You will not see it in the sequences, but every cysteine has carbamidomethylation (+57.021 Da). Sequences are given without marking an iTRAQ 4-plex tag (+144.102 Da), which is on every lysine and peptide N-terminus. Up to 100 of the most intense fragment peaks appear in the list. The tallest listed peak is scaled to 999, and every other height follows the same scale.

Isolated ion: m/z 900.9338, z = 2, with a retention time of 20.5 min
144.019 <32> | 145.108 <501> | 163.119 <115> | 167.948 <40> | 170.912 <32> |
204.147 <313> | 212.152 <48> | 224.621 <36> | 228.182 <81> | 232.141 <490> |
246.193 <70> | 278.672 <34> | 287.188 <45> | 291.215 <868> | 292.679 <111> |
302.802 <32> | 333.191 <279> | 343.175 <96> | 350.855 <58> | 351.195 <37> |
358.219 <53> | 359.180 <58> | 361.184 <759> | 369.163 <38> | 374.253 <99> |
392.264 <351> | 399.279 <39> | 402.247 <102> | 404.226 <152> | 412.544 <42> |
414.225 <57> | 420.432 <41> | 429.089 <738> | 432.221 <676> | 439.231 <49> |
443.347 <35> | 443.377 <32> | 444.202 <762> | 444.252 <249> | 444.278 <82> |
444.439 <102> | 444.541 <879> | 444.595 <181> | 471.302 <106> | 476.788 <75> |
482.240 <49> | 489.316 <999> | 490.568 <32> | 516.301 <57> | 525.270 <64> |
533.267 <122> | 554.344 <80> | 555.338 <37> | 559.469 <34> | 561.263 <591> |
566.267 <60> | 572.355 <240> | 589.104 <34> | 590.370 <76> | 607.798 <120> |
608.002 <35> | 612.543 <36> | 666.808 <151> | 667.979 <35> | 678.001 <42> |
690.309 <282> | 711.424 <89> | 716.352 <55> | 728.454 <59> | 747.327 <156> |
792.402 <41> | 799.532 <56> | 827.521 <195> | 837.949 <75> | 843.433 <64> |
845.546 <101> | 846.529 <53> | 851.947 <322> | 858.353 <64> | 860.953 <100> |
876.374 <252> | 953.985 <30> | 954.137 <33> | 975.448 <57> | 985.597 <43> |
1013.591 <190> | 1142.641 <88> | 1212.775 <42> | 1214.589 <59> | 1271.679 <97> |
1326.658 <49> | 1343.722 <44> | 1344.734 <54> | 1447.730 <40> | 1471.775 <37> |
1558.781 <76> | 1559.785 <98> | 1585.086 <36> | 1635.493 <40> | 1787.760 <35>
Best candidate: SEAEEGEVRT(+79.97)PTK
Conf.: very strong, 99%
Lower-ranked matches: none in contention
Elemental formula: C66[13C]6H122N19[15N]2O30P
Monoisotopic mass: 1799.8546 Da
Precursor mass error: -0.9 ppm
Share of listed intensity explained: 57%
Bonds covered: 11 of 12
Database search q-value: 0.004
Protein: Band 4.1-like protein 1 (EPB41L1, Q9H4G0)
Taxon: Homo sapiens
Precursor neutral mass: 1799.853 Da
Stretches of unproven order: R9-T10
Peak annotations:
145.108: intact tag
204.147: a1
232.141: b1
291.215: y1
333.191: a2
343.175: b2-H2O
361.184: b2
374.253: y2-H2O
392.264: y2
404.226: a3
432.221: b3
471.302: y3-H2O
489.316: y3
533.267: a4
561.263: b4
572.355: y4-H3PO4
607.798: b10-H3PO4^2+
690.309: b5
728.454: y5-H3PO4
747.327: b6
827.521: y6-H3PO4
851.947: prec-H3PO4^2+
858.353: b7-H2O
876.374: b7
975.448: b8
1013.591: y8-H3PO4
1142.641: y9-H3PO4
1214.589: b10-H3PO4
1271.679: y10-H3PO4

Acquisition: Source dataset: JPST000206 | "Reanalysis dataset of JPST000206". Biological source: Homo sapiens. Conditions of this sample: strain: HCT116; material: cells; extract: IMAC phosphopeptide enrichment; itraq mix: metastatic clone (116, 117) and non-metastatic parent clone (114, 115). The protease used was trypsin. Tandem mass spectra were obtained on LTQ Orbitrap Velos.